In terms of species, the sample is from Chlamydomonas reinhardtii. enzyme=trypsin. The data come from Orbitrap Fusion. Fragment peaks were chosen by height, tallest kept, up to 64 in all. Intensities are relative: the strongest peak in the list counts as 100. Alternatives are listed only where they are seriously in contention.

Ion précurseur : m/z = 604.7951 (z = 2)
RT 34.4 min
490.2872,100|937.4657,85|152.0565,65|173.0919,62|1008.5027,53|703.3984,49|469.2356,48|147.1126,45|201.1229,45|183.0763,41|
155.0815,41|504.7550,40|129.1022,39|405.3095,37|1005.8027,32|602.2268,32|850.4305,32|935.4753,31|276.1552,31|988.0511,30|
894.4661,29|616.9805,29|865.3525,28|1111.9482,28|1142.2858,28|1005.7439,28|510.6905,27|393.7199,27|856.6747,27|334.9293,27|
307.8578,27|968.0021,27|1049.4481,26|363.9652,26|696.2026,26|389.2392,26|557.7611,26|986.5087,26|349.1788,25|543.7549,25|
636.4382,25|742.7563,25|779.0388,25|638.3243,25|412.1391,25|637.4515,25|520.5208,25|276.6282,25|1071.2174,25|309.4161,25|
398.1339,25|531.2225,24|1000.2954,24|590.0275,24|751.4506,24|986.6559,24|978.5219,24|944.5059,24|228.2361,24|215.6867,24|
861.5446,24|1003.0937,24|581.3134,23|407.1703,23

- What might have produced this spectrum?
  EAASM(+15.99)NVTLEK, 0.99

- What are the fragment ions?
  147.1126  y1
276.1552  y2
389.2392  y3
490.2872  y4
703.3984  y6
850.4305  y7
937.4657  y8
469.2356  y8^2
1008.5027  y9
504.7550  y9^2
129.1022  y1-18
944.5059  y9-64
183.0763  b2-18
602.2268  b6-18
173.0919  a2

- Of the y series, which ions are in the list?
  y1, y2, y3, y4, y6, y7, y8 and y9.

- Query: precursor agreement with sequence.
  Against the calculated m/z of 604.7950, the error is +0.2 ppm.

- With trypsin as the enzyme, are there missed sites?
  There are none.

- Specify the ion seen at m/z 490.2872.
  That peak, m/z 490.2872, is y4: the last 4 residues (TLEK), charge 1+.